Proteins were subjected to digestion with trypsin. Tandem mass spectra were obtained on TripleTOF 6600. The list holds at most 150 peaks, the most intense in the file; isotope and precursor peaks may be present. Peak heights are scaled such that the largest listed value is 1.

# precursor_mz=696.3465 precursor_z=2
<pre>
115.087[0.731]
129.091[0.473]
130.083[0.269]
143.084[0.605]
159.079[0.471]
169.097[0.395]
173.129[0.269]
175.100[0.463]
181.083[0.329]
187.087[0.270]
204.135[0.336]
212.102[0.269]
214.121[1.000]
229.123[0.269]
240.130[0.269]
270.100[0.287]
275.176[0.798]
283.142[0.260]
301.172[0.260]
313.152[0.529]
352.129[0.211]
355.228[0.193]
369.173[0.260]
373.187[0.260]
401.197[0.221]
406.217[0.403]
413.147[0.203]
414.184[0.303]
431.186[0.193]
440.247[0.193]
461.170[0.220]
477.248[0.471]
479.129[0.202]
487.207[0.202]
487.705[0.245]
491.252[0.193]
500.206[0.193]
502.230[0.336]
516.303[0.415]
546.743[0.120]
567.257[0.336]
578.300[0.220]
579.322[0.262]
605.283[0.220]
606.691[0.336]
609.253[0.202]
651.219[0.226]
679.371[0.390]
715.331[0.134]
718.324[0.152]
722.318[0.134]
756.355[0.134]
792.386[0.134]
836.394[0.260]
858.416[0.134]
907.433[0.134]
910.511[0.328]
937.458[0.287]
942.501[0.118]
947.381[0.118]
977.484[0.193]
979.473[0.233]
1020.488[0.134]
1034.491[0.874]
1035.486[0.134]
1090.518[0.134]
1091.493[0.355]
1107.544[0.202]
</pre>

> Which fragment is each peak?
204.135 y2, 275.176 y3, 406.217 y4, 477.248 y5, 578.300 y6, 792.386 y8, 907.433 y9, 1020.488 y10, 1107.544 y11, 143.084 b2, 214.121 b3, 715.331 b8, 1090.518 y11-NH3, 115.087 a2

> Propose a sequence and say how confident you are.
AAAASLDDVTAMAGK
Confidence in the match: 0.99
Competing matches: none

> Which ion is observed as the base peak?
Identity of m/z 214.121: b3 - the first 3 residues (AAA), charge 1+.

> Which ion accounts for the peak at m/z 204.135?
The ion y2 accounts for m/z 204.135: the last 2 residues (GK), charge 1+.